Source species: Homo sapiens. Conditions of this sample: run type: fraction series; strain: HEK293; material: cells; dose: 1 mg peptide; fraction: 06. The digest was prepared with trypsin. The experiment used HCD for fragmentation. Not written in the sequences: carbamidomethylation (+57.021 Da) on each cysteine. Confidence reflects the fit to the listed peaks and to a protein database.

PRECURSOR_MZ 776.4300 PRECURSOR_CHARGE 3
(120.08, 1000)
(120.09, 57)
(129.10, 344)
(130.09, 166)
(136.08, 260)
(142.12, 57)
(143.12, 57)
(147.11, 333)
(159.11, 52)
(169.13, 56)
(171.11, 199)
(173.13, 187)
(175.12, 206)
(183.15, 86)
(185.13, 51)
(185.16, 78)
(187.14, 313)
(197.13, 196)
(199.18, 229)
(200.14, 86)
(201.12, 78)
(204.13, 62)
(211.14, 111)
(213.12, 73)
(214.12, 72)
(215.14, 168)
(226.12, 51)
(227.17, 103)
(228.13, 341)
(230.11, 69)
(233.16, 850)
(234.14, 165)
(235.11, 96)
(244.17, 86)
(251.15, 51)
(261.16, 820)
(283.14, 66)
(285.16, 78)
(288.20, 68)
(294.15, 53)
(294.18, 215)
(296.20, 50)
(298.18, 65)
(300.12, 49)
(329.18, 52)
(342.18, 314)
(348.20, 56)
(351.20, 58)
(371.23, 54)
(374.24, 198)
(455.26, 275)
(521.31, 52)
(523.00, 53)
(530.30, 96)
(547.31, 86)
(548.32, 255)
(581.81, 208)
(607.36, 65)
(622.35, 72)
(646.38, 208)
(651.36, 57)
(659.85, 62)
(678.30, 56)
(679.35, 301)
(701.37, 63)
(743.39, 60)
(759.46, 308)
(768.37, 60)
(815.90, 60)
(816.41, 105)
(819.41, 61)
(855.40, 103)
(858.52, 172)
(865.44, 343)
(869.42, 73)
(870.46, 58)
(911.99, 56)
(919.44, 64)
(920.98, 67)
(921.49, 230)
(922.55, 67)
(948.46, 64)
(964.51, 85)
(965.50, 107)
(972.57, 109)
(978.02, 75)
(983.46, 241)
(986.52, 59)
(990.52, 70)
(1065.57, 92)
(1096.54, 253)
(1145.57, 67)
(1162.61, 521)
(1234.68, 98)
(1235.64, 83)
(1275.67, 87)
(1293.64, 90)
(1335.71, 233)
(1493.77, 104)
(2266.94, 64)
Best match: FLIIPLHSLMPTVN(deam)QTQVFK
Reliability: 0.50
Could also be: FLIIPLHSLMPTVNQ(deam)TQVFK (0.50)
The doubt is over which residue is modified.
Protein: ATP-dependent DNA/RNA helicase DHX36 (DHX36, Q9H2U1); Location: 519-538; Organism: Homo sapiens; Neutral mass: 2326.268 Da
Peak labels for the first candidate: 120.08 imm(F), 129.10 y1-H2O+, 130.09 y1-NH3+, 147.11 y1+, 197.13 y3++, 233.16 a2+, 261.16 b2+, 294.18 y2+, 298.18 internal-PTV, 329.18 internal-TQV, 348.20 internal-PLH, 374.24 b3+, 521.31 y4+, 548.32 internal-PLHSL, 581.81 y10++, 622.35 y5+, 679.35 internal-PLHSLM, 815.90 y14++, 816.41 y14++ 13C, 865.44 y7+, 911.99 y16-H2O++, 920.98 y16++, 964.51 y8+, 1065.57 y9+, 1145.57 y10-NH3+, 1162.61 y10+, 1293.64 y11+, 1493.77 y13+